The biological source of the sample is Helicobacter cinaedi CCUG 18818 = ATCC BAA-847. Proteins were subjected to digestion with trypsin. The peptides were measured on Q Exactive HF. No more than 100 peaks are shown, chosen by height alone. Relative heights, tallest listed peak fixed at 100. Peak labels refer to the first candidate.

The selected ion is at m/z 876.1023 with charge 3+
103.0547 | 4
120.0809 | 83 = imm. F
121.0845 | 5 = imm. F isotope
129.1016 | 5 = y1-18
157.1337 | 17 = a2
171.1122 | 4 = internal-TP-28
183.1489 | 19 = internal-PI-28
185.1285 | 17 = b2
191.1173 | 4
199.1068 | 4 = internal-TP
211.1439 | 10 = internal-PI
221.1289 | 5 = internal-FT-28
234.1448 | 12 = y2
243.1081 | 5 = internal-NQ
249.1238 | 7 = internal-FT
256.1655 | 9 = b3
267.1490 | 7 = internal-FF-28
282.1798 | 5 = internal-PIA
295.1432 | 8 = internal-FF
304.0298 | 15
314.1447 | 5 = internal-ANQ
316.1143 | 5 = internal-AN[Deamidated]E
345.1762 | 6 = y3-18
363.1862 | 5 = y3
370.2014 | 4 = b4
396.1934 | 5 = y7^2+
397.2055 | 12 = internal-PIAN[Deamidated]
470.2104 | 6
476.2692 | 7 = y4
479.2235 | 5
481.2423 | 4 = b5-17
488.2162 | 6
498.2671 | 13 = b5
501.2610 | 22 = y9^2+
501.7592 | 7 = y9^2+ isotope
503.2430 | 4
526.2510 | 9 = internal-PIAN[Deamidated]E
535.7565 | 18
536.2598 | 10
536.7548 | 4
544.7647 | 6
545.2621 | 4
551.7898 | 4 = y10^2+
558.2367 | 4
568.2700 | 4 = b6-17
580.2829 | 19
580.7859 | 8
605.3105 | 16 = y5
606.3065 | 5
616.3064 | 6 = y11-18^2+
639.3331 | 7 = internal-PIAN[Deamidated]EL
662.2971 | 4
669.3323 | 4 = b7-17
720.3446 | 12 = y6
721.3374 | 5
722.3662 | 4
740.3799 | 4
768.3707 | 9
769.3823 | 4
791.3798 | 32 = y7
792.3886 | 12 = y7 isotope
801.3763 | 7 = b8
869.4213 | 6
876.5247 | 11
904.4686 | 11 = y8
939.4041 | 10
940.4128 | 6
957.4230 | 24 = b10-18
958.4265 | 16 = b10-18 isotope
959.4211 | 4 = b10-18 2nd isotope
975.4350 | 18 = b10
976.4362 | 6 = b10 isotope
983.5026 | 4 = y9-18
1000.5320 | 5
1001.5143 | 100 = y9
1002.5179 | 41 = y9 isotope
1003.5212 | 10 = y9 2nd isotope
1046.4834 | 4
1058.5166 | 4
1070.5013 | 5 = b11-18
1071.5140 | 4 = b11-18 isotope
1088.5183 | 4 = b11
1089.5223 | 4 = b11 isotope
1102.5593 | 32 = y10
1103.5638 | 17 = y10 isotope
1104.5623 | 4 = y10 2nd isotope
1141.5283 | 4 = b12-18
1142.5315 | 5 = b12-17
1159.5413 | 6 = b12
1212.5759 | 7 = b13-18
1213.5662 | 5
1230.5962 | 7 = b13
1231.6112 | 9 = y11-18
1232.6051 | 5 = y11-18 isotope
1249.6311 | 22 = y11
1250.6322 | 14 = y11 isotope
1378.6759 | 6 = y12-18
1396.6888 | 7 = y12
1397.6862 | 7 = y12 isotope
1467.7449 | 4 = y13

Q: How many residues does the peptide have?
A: Peptide length = 25 residues.

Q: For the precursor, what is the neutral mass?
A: Subtract 1.00728 from the m/z and multiply the result by 3: 2625.285 Da.

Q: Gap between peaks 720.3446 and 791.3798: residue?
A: Taking the difference yields 71.0352, in agreement with alanine (A), residue mass 71.0371.

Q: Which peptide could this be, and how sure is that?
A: ALANQSTDSSIAAFFTPIAN[Deamidated]ELESK [0.98]

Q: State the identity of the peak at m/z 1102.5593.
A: m/z: 1102.5593 | Ion: y10 | Description: the last 10 residues (TPIANELESK), charge 1+